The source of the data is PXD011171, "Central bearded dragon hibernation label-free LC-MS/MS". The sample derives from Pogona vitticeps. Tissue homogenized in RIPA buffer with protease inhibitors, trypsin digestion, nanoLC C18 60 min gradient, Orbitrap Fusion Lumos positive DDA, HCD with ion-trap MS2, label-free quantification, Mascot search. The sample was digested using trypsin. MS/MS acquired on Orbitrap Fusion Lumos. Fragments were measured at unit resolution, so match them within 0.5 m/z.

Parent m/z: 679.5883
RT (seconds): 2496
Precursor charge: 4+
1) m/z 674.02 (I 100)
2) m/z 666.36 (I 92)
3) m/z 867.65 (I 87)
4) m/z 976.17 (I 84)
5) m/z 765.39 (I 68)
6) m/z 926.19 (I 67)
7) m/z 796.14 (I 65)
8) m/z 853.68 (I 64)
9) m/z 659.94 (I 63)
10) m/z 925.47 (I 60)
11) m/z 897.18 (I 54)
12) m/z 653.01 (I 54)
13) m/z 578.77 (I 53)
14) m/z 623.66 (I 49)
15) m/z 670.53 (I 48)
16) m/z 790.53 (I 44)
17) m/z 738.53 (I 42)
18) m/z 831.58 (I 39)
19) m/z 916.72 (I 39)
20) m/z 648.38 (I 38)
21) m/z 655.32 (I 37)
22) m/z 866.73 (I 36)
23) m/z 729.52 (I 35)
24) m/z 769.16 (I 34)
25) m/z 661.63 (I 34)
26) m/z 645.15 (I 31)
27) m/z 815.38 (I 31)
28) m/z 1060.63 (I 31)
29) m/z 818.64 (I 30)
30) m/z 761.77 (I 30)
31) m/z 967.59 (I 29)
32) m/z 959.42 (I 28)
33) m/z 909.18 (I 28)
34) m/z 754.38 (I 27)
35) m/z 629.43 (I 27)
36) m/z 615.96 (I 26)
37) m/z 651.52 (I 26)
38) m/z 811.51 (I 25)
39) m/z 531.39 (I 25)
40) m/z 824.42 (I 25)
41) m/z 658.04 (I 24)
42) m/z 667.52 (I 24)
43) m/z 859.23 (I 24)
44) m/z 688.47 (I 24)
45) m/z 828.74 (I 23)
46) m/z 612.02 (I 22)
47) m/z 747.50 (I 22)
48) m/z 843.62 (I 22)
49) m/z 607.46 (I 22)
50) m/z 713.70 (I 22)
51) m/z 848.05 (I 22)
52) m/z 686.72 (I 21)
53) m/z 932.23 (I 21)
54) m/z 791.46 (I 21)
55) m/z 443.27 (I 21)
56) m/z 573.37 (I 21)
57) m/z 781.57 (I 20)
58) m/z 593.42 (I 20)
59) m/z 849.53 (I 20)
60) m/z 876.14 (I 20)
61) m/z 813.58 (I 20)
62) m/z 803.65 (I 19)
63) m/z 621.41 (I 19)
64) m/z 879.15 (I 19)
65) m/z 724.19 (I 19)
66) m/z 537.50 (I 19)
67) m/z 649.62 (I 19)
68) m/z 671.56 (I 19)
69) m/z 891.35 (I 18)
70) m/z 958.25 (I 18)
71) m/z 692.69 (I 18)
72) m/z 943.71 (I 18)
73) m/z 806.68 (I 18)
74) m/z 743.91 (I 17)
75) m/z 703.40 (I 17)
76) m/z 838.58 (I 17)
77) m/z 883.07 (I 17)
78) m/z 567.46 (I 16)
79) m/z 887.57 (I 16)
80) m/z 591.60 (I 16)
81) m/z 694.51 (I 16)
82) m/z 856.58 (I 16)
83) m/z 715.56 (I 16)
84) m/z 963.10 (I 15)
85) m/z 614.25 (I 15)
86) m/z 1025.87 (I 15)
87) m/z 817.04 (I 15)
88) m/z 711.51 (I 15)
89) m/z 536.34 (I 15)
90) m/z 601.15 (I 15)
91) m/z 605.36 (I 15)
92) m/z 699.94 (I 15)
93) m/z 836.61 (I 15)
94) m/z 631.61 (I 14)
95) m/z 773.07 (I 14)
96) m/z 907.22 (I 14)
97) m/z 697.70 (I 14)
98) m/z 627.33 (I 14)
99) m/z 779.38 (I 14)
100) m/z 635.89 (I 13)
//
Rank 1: TKGSYEVTGSDDETGKTQGSGVLLASK
Chance of being right: 99%
Mods: none
Precursor error: -0.2 ppm
Cleavages seen: 13 of 26
Organism: Pogona vitticeps
Measured neutral mass: 2714.324 Da
Assigned peaks: 531.39 -> y(5), 831.58 -> y(9), 1060.63 -> y(11), 623.66 -> y(13)++, 674.02 -> y(14)++, 738.53 -> y(15)++, 796.14 -> y(16)++, 853.68 -> y(17)++, 897.18 -> y(18)++, 925.47 -> y(19)++, 976.17 -> y(20)++, 1025.87 -> y(21)++, 666.36 -> b(6), 765.39 -> b(7), 879.15 -> b(17)++, 648.38 -> b(19)+++ or b(6)-H2O, 667.52 -> b(6) 13C